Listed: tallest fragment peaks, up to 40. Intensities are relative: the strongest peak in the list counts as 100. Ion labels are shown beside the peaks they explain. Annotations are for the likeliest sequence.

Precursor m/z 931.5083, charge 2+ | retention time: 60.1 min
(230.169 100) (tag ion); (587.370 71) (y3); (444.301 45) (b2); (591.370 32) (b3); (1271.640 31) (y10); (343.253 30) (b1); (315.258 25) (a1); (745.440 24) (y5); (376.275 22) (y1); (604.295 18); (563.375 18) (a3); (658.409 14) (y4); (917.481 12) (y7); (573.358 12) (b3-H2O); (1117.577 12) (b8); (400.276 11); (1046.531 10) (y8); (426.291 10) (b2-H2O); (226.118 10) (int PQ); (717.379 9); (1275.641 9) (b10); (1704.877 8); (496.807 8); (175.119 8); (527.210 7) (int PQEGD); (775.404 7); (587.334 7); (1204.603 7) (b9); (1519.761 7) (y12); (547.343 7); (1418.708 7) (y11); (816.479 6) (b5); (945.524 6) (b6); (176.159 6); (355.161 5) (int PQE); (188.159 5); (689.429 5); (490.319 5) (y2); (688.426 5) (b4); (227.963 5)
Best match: [TMT6plex]-ITFPQEGDSAPNK[TMT6plex]
Assignment confidence: 0.99
Mods: a TMT 6/10/11-plex tag on the N-terminus and a TMT 6/10/11-plex tag on K13
Molecular formula: C77[13C]8H134N18[15N]2O26
Explained intensity: 84%
Backbone bonds with an ion: 11 of 12
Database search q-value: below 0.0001
Protein match: DnaJ protein homolog 1 (DnaJ-1, Q24133)
Protein's organism: Drosophila melanogaster
Neutral mass: 1861.002 Da
Residues the ladder does not order: G7-D8

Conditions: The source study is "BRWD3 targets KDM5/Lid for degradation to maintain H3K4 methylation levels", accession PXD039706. organism=Drosophila melanogaster. Sample details: material: embryos; time: 18-24 h after egg laying; extract: anti-HA immunoprecipitation; mixed conditions: BRWD3-HA IP and Oregon-R control IP, 3 replicates each. Peptides were produced with trypsin as the protease. Mass spectrometer Orbitrap Fusion, fragmentation HCD.